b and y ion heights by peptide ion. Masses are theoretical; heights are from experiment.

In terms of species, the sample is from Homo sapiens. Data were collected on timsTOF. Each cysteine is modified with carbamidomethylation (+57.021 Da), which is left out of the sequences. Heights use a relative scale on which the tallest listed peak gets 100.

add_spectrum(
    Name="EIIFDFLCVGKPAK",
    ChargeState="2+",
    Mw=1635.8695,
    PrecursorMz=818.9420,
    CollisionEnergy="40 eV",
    peaks=[(759.418, 100, "y7"), (878.466, 92, "b7"), (243.134, 71, "b2"), (765.382, 54, "b6"), (356.218, 50, "b3"), (443.298, 48, "y4"), (872.502, 46, "y8"), (599.388, 44, "y6"), (1038.496, 42, "b8"), (1134.598, 38, "y10"), (218.150, 33, "y2"), (500.319, 32, "y5"), (1281.666, 30, "y11"), (1019.571, 29, "y9"), (315.203, 25, "y3"), (1394.750, 25, "y12"), (618.313, 23, "b5")]
)

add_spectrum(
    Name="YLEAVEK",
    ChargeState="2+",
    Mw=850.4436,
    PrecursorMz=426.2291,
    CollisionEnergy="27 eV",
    peaks=[(575.304, 100, "y5"), (688.388, 62, "y6"), (576.303, 53, "b5"), (276.155, 46, "y2"), (406.197, 34, "b3"), (446.261, 25, "y4"), (375.224, 19, "y3")]
)

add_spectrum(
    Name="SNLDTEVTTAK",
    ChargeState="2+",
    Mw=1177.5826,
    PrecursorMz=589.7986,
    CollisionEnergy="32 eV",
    peaks=[(420.245, 100, "y4"), (749.404, 78, "y7"), (864.431, 64, "y8"), (319.198, 58, "y3"), (315.166, 39, "b3"), (648.356, 18, "y6"), (977.515, 18, "y9"), (531.241, 15, "b5"), (519.314, 7, "y5")]
)

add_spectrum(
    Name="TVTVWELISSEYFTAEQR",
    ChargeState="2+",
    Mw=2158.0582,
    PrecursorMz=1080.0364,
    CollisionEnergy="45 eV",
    peaks=[(503.257, 100, "y4"), (751.373, 77, "y6"), (914.437, 74, "y7"), (401.239, 73, "b4"), (942.529, 71, "b8"), (604.305, 68, "y5"), (716.361, 68, "b6"), (302.171, 60, "b3"), (1029.562, 60, "b9"), (587.319, 45, "b5"), (432.220, 44, "y3"), (829.445, 42, "b7"), (1330.627, 35, "y11"), (1130.511, 34, "y9"), (1217.543, 34, "y10"), (1555.768, 32, "b13"), (1043.479, 29, "y8"), (1408.699, 25, "b12")]
)

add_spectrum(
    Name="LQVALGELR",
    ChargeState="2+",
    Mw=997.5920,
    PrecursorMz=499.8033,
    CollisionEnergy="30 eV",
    peaks=[(757.457, 100, "y7"), (587.351, 63, "y5"), (658.388, 35, "y6"), (474.267, 33, "y4"), (242.150, 19, "b2"), (341.218, 13, "b3"), (417.246, 12, "y3"), (824.488, 12, "b8"), (885.515, 12, "y8"), (288.203, 11, "y2"), (412.255, 11, "b4")]
)

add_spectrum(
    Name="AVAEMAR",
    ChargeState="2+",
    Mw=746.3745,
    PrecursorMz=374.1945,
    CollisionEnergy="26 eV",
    peaks=[(506.239, 100, "y4"), (377.197, 88, "y3"), (246.156, 27, "y2"), (573.270, 27, "b6"), (502.233, 17, "b5")]
)

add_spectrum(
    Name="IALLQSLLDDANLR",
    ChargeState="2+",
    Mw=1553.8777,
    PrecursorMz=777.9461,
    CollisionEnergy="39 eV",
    peaks=[(1016.537, 100, "y9"), (298.213, 83, "b3"), (816.421, 76, "y7"), (703.337, 59, "y6"), (539.355, 42, "b5"), (588.310, 30, "y5"), (473.283, 30, "y4"), (929.505, 28, "y8"), (288.203, 25, "y2"), (402.246, 21, "y3"), (739.471, 20, "b7"), (1380.773, 19, "b13"), (852.555, 18, "b8"), (1370.764, 18, "y12"), (411.297, 18, "b4"), (626.387, 14, "b6"), (1144.596, 13, "y10"), (1267.689, 12, "b12"), (967.582, 12, "b9"), (1082.609, 11, "b10"), (1257.680, 11, "y11")]
)

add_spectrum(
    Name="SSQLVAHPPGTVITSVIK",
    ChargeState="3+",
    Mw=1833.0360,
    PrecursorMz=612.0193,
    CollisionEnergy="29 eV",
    peaks=[(709.922, 100, "y14++"), (624.869, 97, "y12++"), (766.464, 78, "y15++"), (556.340, 68, "y11++"), (515.282, 60, "b5"), (660.388, 58, "y13++"), (660.429, 54, "y6"), (303.130, 51, "b3"), (446.297, 50, "y4"), (507.813, 50, "y10++"), (587.814, 47, "b12++"), (380.252, 39, "y7++"), (874.009, 37, "y17++"), (723.378, 36, "b7"), (860.545, 35, "y8"), (1111.672, 33, "y11"), (547.345, 31, "y5"), (759.497, 26, "y7"), (830.493, 25, "y16++"), (416.214, 22, "b4"), (1014.619, 14, "y10")]
)

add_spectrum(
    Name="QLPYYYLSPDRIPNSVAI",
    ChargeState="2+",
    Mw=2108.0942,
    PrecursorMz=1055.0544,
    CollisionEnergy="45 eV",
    peaks=[(600.335, 100, "y6"), (339.203, 50, "b3"), (1081.600, 44, "y10"), (713.419, 40, "y7"), (665.329, 39, "b5"), (1168.632, 38, "y11"), (1281.716, 35, "y12"), (1028.509, 34, "b8"), (1444.779, 26, "y13"), (242.150, 26, "b2"), (828.393, 26, "b6"), (502.266, 25, "b4"), (1509.774, 23, "b12"), (941.477, 21, "b7"), (503.282, 21, "y5"), (869.520, 20, "y8"), (1607.843, 18, "y14"), (1125.562, 15, "b9")]
)

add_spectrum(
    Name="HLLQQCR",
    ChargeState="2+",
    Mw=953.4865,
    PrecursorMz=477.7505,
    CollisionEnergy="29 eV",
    peaks=[(704.351, 100, "y5"), (817.435, 71, "y6"), (251.150, 22, "b2"), (591.267, 20, "y4"), (620.352, 14, "b5"), (364.234, 10, "b3"), (780.382, 9, "b6"), (492.293, 7, "b4"), (463.208, 7, "y3"), (335.150, 5, "y2")]
)

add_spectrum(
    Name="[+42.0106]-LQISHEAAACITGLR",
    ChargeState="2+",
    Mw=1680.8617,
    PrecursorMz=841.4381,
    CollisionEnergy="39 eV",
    peaks=[(484.277, 100, "b4"), (861.461, 90, "y8"), (750.378, 88, "b6"), (284.160, 85, "b2"), (892.452, 75, "b8"), (719.387, 68, "y6"), (1285.632, 68, "y12"), (1337.652, 68, "b12"), (397.245, 57, "b3"), (1061.541, 57, "y10"), (932.498, 55, "y9"), (790.424, 51, "y7"), (1198.600, 46, "y11"), (621.336, 43, "b5"), (821.415, 38, "b7"), (963.489, 26, "b9")]
)

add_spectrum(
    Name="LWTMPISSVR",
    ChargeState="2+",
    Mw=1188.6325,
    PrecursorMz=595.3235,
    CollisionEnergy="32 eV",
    peaks=[(658.388, 100, "y6"), (890.476, 40, "y8"), (300.171, 22, "b2"), (789.429, 16, "y7"), (401.218, 14, "b3"), (561.336, 12, "y5"), (448.251, 10, "y4"), (532.259, 8, "b4"), (1076.556, 7, "y9"), (629.312, 7, "b5")]
)

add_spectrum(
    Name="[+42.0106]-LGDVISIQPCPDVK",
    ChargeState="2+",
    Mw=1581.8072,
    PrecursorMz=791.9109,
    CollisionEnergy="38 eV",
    peaks=[(427.219, 100, "b4"), (458.261, 91, "y4"), (1255.672, 71, "y11"), (956.487, 68, "y8"), (715.344, 64, "y6"), (540.303, 61, "b5"), (328.150, 60, "b3"), (1043.519, 55, "y9"), (1370.698, 38, "y12"), (627.335, 37, "b6"), (246.181, 28, "y2"), (1156.603, 26, "y10"), (843.403, 25, "y7"), (868.477, 20, "b8"), (618.292, 14, "y5")]
)